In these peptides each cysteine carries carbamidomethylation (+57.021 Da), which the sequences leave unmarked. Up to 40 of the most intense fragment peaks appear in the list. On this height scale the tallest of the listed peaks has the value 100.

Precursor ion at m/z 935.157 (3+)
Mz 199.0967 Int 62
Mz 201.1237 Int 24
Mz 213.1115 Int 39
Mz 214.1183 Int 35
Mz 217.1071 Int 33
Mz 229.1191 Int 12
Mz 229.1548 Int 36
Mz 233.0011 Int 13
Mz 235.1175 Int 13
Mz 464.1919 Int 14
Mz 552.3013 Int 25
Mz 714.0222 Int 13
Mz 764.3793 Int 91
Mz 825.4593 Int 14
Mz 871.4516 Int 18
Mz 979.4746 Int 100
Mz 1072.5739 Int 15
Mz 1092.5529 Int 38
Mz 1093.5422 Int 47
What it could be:
- NVSDVTAALVLDIAESLLNTPDYELK (0.60)
Observed mass: 2802.449 Da
Interpreted peaks: 979.4746 -> y8, 764.3793 -> y6, 1092.5529 -> y9, 214.1183 -> b2, 552.3013 -> y4, 201.1237 -> internal VT, 871.4516 -> b9, 229.1191 -> internal LD

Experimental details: Biological source: Danio rerio. Enzyme used for proteolysis: trypsin. The experiment used Q Exactive HF as its mass spectrometer. Fragments with a clear isotope pattern were recalculated as singly charged ions.